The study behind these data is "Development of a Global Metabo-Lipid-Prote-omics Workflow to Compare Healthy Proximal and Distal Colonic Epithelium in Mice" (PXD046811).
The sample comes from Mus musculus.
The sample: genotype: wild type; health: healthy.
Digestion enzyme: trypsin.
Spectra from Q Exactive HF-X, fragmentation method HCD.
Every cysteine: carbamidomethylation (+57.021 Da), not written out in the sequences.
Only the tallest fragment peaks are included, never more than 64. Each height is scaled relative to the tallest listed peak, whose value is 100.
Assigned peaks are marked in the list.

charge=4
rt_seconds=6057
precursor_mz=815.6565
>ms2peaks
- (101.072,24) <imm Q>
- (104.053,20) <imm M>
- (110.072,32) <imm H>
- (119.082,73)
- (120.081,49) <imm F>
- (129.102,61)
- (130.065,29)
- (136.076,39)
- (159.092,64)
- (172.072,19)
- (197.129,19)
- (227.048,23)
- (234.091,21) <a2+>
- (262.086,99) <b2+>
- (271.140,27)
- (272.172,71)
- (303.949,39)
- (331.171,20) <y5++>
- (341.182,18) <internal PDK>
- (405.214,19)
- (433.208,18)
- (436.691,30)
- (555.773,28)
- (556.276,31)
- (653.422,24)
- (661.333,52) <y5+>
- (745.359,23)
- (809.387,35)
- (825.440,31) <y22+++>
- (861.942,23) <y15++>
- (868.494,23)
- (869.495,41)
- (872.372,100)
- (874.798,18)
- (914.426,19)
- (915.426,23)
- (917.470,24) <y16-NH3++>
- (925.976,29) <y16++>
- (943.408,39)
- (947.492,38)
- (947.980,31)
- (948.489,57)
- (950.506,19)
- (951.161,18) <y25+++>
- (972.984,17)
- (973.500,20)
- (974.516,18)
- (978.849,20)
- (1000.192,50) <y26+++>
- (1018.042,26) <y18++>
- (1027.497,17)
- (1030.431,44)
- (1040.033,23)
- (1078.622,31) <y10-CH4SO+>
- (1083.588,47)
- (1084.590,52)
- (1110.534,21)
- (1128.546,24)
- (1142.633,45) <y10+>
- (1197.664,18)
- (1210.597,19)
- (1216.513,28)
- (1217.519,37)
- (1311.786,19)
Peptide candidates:
1. TCFETFPDKVAIQLNDTHPALSIPELM[+15.9949]R [very likely]
Elemental formula: C144H227N37O45S2
Calculated mass: 3258.6053 Da
Mass error: -2.6 ppm
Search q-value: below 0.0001
Organism: Mus musculus
Measured neutral mass: 3258.597 Da
Residues whose order the peaks leave open: T1-C2, E4-F6, P7-V10, A11-I12, L14-H18, P19-I23, P24-R28